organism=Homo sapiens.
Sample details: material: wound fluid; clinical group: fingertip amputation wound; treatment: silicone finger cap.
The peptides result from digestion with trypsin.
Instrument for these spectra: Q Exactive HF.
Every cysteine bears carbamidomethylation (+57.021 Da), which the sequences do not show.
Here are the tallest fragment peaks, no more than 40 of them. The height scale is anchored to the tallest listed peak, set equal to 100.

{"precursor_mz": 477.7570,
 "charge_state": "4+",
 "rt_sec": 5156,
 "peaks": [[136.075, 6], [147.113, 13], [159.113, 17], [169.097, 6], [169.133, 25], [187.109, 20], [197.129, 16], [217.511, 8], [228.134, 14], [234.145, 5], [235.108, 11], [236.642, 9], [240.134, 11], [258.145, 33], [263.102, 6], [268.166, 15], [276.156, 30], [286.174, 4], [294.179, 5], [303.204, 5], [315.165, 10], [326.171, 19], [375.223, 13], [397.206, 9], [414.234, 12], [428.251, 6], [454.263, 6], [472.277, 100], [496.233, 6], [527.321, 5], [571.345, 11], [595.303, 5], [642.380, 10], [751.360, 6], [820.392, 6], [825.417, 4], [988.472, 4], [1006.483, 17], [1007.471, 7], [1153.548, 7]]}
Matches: {"VSVQLEASPAFLAVPVEK plus an aluminium ion in place of three protons (+23.958 Da), site not determined": "highly likely"}
Protein match: Alpha-2-macroglobulin (A2M, P01023)
Protein positions: 824-841
Neutral mass: 1906.999 Da
Peak annotations:
* 147.113 = y(1)
* 159.113 = a(2)
* 169.097 = b(2)-H2O
* 169.133 = int. VP-CO
* 187.109 = b(2)
* 197.129 = int. VP
* 228.134 = int. VQ
* 236.642 = y(4)++
* 258.145 = y(2)-H2O
* 268.166 = b(3)-H2O
* 276.156 = y(2)
* 286.174 = b(3)
* 315.165 = int. SVQ
* 326.171 = int. PVE
* 375.223 = y(3)
* 397.206 = b(4)-NH3
* 414.234 = b(4)
* 428.251 = int. SVQL
* 454.263 = y(4)-H2O
* 472.277 = y(4)
* 527.321 = b(5)
* 571.345 = y(5)
* 642.380 = y(6)
* 751.360 = b(7)
* 988.472 = b(10)-H2O
* 1006.483 = b(10)
* 1153.548 = b(11)